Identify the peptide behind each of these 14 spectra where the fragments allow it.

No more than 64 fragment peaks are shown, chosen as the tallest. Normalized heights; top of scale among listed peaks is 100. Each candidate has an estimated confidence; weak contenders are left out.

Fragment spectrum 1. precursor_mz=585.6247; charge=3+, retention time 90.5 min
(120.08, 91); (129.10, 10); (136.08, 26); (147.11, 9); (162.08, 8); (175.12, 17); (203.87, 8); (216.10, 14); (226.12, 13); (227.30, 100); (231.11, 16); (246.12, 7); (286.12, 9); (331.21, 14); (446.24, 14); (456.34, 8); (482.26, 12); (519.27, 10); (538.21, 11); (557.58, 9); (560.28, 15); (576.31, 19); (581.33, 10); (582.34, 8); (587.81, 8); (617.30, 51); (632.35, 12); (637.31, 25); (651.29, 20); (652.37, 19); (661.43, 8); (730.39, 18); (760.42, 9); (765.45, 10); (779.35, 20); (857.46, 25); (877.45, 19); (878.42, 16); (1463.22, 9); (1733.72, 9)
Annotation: 175.12: y1; 331.21: y3; 446.24: y4; 560.28: y5; 617.30: y6; 730.39: y7; 877.45: y8; 538.21: b5; 651.29: b6; 779.35: b7; 878.42: b8; 286.12: internal PGM; 120.08: immonium F
Possible sequences:
* DHPGMIQVFLGNN[Deamidated]GVR: confident
Bonds covered: 10 of 15; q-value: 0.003; Residues the ladder does not order: D1-M5, G14-V15

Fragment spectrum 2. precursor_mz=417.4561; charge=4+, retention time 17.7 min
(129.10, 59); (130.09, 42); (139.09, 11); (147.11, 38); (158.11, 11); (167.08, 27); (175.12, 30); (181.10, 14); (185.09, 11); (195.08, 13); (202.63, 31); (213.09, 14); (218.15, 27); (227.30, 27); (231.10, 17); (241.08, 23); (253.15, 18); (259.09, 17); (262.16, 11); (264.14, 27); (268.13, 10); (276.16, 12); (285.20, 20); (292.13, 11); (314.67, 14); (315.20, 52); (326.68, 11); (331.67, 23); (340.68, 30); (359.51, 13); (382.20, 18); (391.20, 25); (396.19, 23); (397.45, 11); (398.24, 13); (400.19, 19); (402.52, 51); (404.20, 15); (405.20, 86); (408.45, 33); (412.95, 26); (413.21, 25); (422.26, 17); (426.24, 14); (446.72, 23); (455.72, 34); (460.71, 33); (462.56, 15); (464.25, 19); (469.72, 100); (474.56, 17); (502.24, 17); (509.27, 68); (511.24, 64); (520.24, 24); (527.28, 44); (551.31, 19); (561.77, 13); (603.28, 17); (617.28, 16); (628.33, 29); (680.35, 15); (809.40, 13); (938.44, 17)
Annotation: 147.11: y1; 218.15: y2; 315.20: y3; 158.11: y3++; 398.24: y4; 527.28: y5; 628.33: y6; 314.67: y6++; 285.20: b2; 422.26: b3; 551.31: b4; 276.16: b4++; 680.35: b5; 340.68: b5++; 809.40: b6; 405.20: b6++; 938.44: b7; 469.72: b7++; 520.24: b8++; 129.10: y1-H2O; 130.09: y1-NH3; 509.27: y5-H2O; 202.63: b3-H2O++; 331.67: b5-H2O++; 396.19: b6-H2O++; 460.71: b7-H2O++; 511.24: b8-H2O++; 561.77: b9-H2O++; 412.95: precursor-H2O++++; 413.21: precursor-NH3++++; 181.10: internal T[Dehydrated]P; 185.09: internal ET[Dehydrated]-CO; 195.08: internal ET[Dehydrated]-H2O; 213.09: internal ET[Dehydrated]; 231.10: internal ET; 241.08: internal EE-H2O; 259.09: internal EE
Possible sequences:
* RKHEEEETTET[Dehydrated]PAK: likely
* RKHEEEETTE[Dehydrated]TPAK: unlikely
The site of the modification is ambiguous.

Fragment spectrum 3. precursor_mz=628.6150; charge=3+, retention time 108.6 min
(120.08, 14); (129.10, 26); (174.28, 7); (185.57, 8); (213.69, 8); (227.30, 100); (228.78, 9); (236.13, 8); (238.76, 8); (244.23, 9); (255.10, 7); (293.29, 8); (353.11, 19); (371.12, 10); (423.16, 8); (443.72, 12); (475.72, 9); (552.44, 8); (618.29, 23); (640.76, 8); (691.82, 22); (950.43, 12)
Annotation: 950.43: y8; 475.72: y8++; 618.29: y11++; 691.82: y12++; 129.10: y1-H2O; 443.72: y8-CH4SO++; 371.12: b4-H2O; 120.08: immonium F
Possible sequences:
* EN[Deamidated]GSLFDVAHM[Oxidation]C[Methylthio]GLSLK: possible

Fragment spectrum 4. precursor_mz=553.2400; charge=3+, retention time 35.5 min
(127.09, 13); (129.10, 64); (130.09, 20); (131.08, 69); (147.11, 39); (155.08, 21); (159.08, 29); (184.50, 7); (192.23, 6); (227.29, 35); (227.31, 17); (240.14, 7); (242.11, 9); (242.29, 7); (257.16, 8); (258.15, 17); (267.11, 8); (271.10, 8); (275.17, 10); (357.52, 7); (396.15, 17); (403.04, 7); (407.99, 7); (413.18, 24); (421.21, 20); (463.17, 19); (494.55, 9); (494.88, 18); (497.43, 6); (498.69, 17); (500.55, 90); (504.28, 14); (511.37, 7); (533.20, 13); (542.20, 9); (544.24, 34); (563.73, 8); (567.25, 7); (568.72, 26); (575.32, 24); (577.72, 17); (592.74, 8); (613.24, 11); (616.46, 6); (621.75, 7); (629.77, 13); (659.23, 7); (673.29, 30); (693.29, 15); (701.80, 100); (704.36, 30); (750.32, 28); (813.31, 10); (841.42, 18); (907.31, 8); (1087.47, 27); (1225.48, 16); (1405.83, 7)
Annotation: 147.11: y1; 275.17: y2; 504.28: y5; 575.32: y6; 704.36: y7; 841.42: y8; 421.21: y8++; 1087.47: y10; 544.24: y10++; 629.77: y12++; 673.29: y13++; 701.80: y14++; 750.32: y15++; 500.55: y15+++; 159.08: b2; 542.20: b11++; 577.72: b12++; 129.10: y1-H2O; 130.09: y1-NH3; 257.16: y2-H2O; 258.15: y2-NH3; 592.74: y11-NH3++; 693.29: y14-NH3++; 533.20: b11-H2O++; 568.72: b12-H2O++; 131.08: a2; 127.09: internal PG-CO; 155.08: internal PG; 242.11: internal PGS; 267.11: internal HE; 413.18: internal PGSGN
Possible sequences:
* SAPGSGNPC[Methylthio]HEASAAQK: confident
Bonds covered: 11 of 16; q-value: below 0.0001; Termini: one end was not made by the enzyme; Residues the ladder does not order: S1-A2, G6-N7, P8-C9, S13-A15

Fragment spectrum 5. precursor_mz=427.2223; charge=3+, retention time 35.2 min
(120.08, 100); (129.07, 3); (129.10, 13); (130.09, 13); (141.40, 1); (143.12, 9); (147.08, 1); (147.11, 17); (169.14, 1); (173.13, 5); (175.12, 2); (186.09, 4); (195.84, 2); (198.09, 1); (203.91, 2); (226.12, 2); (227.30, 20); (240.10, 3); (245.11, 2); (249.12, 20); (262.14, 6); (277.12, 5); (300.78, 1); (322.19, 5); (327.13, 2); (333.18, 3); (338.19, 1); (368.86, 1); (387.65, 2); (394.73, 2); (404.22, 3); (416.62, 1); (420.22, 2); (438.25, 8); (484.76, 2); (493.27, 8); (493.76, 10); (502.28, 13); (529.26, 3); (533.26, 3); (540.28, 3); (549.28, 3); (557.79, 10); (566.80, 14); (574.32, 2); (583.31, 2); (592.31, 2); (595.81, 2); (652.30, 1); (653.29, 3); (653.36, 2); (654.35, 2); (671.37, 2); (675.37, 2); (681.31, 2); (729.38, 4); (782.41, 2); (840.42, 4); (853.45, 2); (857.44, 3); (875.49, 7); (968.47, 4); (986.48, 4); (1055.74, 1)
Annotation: 147.11: y1; 262.14: y2; 333.18: y3; 404.22: y4; 533.26: y5; 675.37: y6; 338.19: y6++; 394.73: y7++; 875.49: y8; 438.25: y8++; 502.28: y9++; 566.80: y10++; 277.12: b2; 129.10: y1-H2O; 130.09: y1-NH3; 245.11: y2-NH3; 493.27: y9-H2O++; 493.76: y9-NH3++; 557.79: y10-H2O++; 249.12: a2; 120.08: immonium F
Possible sequences:
* FEQSLK[Methyl]EAADK: likely
* FEQSLKE[Methyl]AADK: unlikely
The site of the modification is ambiguous.

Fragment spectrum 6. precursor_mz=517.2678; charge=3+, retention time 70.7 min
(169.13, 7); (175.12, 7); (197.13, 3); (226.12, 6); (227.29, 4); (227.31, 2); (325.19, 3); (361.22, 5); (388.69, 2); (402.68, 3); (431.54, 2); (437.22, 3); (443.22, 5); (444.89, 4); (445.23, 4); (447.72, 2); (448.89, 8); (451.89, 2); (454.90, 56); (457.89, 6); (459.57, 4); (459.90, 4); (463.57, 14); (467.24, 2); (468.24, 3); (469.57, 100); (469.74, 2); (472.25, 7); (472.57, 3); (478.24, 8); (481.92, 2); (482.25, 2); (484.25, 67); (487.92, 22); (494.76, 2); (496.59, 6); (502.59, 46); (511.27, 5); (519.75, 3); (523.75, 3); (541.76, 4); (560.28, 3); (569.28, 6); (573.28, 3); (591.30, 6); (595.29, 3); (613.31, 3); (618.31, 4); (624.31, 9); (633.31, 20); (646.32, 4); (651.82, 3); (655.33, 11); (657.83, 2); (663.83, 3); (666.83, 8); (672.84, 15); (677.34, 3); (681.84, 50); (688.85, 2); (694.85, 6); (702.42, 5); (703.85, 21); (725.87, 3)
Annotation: -
Possible sequences: none found

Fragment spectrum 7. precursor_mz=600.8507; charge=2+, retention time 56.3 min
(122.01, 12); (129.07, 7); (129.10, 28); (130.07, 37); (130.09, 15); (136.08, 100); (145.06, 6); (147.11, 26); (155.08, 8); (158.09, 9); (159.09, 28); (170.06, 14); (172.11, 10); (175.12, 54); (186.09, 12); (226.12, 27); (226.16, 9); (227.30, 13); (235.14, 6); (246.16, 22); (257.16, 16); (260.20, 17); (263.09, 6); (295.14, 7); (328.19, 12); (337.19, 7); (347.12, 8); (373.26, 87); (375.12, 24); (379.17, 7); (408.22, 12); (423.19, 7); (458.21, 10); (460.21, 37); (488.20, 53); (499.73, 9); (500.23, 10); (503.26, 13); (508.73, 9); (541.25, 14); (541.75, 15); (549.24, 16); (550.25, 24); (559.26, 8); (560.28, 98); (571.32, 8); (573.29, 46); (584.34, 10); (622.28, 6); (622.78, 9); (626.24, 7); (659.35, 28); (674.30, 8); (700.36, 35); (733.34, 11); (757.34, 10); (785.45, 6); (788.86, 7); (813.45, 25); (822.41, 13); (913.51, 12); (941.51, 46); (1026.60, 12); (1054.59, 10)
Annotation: 147.11: y1; 260.20: y2; 571.32: b5; 700.36: b6; 813.45: b7; 941.51: b8; 1054.59: b9; 129.10: y1-H2O; 130.09: y1-NH3; 785.45: a7; 913.51: a8; 1026.60: a9
Possible sequences:
* SRDIVELQLK: likely

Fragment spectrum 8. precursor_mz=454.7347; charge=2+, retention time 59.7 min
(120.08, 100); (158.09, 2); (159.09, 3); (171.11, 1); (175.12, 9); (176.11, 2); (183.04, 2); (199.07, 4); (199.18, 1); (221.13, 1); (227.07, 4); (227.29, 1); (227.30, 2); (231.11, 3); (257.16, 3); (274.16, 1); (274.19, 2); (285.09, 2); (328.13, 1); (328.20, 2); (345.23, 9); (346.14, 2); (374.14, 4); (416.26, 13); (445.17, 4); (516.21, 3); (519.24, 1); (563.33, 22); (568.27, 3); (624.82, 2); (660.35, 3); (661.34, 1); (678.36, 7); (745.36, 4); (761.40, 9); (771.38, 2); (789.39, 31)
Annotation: 175.12: y1; 274.19: y2; 345.23: y3; 416.26: y4; 563.33: y5; 678.36: y6; 761.40: y7; 231.11: b2; 346.14: b3; 158.09: y1-NH3; 257.16: y2-NH3; 328.20: y3-NH3; 660.35: y6-H2O; 328.13: b3-H2O; 171.11: internal AV; 199.07: internal T[Dehydrated]D; 120.08: immonium F
Possible sequences:
* FT[Dehydrated]DFAAVR: probable
Bonds covered: 7 of 7; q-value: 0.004; Residues the ladder does not order: none

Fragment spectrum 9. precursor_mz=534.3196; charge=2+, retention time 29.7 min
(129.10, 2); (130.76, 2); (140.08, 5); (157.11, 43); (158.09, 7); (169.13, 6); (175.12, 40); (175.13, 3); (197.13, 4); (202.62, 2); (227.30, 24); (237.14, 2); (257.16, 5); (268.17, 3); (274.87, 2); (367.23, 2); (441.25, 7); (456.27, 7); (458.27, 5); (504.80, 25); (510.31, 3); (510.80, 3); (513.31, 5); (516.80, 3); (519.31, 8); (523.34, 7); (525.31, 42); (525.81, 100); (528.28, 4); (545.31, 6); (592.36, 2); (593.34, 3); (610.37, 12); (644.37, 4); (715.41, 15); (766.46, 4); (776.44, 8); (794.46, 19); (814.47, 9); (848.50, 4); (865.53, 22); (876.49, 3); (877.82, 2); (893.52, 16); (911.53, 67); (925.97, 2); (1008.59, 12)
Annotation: 175.12: y1; 458.27: y4; 545.31: y5; 644.37: y6; 715.41: y7; 814.47: y8; 911.53: y9; 456.27: y9++; 523.34: b5; 610.37: b6; 794.46: b8; 893.52: b9; 157.11: y1-H2O; 158.09: y1-NH3; 257.16: y2-NH3; 441.25: y4-NH3; 528.28: y5-NH3; 237.14: b2-NH3; 592.36: b6-H2O; 593.34: b6-NH3; 776.44: b8-H2O; 876.49: b9-NH3; 766.46: a8; 865.53: a9; 525.31: precursor-H2O++; 525.81: precursor-NH3++; 169.13: internal PV-CO; 197.13: internal PV; 268.17: internal PVA; 367.23: internal PVAV
Possible sequences:
* RPVAVSPSVR: confident
Bonds covered: 8 of 9; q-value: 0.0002; Termini: one end was not made by the enzyme; Residues the ladder does not order: P7-S8

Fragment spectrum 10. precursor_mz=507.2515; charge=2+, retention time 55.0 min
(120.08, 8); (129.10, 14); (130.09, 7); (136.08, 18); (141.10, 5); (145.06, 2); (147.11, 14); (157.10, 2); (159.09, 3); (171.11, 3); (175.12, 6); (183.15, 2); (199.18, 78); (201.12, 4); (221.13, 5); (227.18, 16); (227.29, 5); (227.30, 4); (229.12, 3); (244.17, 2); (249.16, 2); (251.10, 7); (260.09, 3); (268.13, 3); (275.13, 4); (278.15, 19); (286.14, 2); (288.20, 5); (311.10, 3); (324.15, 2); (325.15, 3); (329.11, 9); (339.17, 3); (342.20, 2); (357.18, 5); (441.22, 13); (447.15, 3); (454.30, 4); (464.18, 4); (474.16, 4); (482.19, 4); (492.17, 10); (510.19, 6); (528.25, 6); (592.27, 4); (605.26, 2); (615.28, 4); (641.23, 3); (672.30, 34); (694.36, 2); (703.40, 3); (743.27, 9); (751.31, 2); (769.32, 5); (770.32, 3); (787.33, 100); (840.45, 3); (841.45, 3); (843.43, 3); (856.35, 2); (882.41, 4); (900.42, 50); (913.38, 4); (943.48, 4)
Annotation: 147.11: y1; 278.15: y2; 441.22: y3; 528.25: y4; 615.28: y5; 672.30: y6; 787.33: y7; 900.42: y8; 227.18: b2; 342.20: b3; 129.10: y1-H2O; 130.09: y1-NH3; 769.32: y7-H2O; 882.41: y8-H2O; 199.18: a2; 145.06: internal GS; 201.12: internal LD-CO; 229.12: internal LD; 251.10: internal SY; 260.09: internal DGS; 286.14: internal LDG; 136.08: immonium Y
Possible sequences:
* ILDGSSYMK: confident
Bonds covered: 8 of 8; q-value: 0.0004; Termini: one end was not made by the enzyme; Residues the ladder does not order: none

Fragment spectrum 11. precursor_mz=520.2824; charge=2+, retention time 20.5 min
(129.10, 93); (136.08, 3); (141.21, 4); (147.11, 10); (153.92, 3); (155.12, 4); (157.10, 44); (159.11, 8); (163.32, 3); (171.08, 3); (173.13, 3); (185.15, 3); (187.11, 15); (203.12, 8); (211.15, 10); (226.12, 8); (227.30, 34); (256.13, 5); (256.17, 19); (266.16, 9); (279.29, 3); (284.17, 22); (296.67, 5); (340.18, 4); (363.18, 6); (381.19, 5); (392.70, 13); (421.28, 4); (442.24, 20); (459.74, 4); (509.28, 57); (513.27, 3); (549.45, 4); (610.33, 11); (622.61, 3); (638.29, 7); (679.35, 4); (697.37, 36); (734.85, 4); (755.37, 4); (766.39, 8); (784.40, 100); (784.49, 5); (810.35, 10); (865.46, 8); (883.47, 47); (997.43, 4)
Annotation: 147.11: y1; 284.17: y2; 509.28: y4; 610.33: y5; 697.37: y6; 784.40: y7; 392.70: y7++; 883.47: y8; 442.24: y8++; 157.10: b2; 256.17: b3; 266.16: y2-H2O; 296.67: y5-H2O++; 679.35: y6-H2O; 340.18: y6-H2O++; 766.39: y7-H2O; 865.46: y8-H2O; 513.27: b6-H2O; 129.10: a2; 159.11: internal VS-CO; 187.11: internal VS; 226.12: internal PQ; 363.18: internal PQH
Possible sequences:
* GVVSSTPQHK: confident
Bonds covered: 7 of 9; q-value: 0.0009; Termini: one end was not made by the enzyme; Residues the ladder does not order: G1-V2, P7-Q8

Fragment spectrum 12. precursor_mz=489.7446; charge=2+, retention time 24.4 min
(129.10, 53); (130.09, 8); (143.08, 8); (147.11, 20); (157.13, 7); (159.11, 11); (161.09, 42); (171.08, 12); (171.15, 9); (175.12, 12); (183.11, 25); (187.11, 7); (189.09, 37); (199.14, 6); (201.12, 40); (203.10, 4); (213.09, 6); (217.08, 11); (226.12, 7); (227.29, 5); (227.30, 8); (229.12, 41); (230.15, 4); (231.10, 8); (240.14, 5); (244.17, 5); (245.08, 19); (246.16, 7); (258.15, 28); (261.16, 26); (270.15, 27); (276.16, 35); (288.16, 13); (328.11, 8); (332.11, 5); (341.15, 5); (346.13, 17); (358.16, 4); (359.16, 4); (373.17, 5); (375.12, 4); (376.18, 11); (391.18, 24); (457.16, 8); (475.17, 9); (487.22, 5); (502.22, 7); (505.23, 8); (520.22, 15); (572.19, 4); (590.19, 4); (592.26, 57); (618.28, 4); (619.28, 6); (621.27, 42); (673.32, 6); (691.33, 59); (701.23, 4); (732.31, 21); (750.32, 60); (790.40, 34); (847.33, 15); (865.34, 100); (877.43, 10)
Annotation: 147.11: y1; 261.16: y2; 376.18: y3; 505.23: y4; 592.26: y5; 691.33: y6; 790.40: y7; 877.43: y8; 189.09: b2; 288.16: b3; 129.10: y1-H2O; 130.09: y1-NH3; 359.16: y3-NH3; 487.22: y4-H2O; 673.32: y6-H2O; 171.08: b2-H2O; 270.15: b3-H2O; 161.09: a2; 332.11: internal SED
Possible sequences:
* TSVVSEDNK: probable
Bonds covered: 8 of 8; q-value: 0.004; Residues the ladder does not order: none

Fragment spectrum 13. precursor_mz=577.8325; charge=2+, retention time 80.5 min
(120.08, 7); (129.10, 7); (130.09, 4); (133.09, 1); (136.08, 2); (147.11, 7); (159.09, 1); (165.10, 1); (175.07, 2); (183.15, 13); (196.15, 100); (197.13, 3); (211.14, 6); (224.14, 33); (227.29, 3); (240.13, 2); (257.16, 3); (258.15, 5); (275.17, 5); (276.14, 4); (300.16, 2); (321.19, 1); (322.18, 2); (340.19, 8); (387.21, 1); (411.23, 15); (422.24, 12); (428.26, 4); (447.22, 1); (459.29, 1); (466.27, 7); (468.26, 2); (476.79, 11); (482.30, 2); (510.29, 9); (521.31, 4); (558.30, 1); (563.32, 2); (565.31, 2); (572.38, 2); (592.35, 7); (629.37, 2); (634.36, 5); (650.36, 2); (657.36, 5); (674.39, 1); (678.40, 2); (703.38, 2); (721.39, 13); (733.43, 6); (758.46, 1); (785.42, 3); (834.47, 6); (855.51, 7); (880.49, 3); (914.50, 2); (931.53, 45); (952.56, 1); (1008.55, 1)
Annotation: -
Possible sequences: none found

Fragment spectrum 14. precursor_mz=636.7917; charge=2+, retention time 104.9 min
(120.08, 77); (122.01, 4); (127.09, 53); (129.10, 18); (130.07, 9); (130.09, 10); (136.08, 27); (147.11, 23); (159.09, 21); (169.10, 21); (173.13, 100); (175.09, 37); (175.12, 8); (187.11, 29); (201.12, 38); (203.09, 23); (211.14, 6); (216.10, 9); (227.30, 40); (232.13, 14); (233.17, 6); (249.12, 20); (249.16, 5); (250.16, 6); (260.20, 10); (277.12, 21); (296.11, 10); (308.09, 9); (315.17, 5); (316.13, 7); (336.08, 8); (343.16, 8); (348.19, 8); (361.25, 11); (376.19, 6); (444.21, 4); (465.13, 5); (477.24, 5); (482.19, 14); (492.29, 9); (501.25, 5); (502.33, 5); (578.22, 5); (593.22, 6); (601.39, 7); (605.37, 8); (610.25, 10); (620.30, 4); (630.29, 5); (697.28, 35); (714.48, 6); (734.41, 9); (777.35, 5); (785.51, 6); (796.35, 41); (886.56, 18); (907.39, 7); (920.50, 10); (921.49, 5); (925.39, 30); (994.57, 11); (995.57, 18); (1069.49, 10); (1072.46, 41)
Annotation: 147.11: y1; 296.11: y2; 482.19: y3; 610.25: y4; 697.28: y5; 796.35: y6; 925.39: y7; 1072.46: y8; 201.12: b2; 348.19: b3; 477.24: b4; 129.10: y1-H2O; 130.09: y1-NH3; 593.22: y4-NH3; 907.39: y7-H2O; 173.13: a2; 169.10: internal VS-H2O; 187.11: internal VS; 216.10: internal SQ; 249.12: internal FE-CO; 277.12: internal FE; 308.09: internal WC[Methylthio]-CO; 315.17: internal VSQ; 336.08: internal WC[Methylthio]; 376.19: internal FEV; 444.21: internal EVSQ; 120.08: immonium F; 159.09: immonium W
Possible sequences:
* SLFEVSQWC[Methylthio]K: confident
Bonds covered: 8 of 9; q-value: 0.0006; Termini: one end was not made by the enzyme; Residues the ladder does not order: S1-L2

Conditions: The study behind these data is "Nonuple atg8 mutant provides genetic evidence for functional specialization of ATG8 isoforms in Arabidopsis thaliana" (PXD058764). Taxon: Arabidopsis thaliana. The study tests whether the nine ATG8 isoforms of Arabidopsis thaliana have specialised functions, using a nonuple atg8 mutant complemented with single isoforms. Proximity labelling proteomics (TurboID fused to ATG8A or ATG8H, with TurboID alone as control) in seedlings under nitrogen starvation or control medium identifies isoform-specific interactors. Conditions of this sample: strain: Col-0; material: seedlings, 7-day-old; extract: streptavidin pull-down of biotinylated proteins, on-bead trypsin digest. Protein digestion was performed with trypsin. Data were collected with HCD fragmentation on Orbitrap Exploris 480.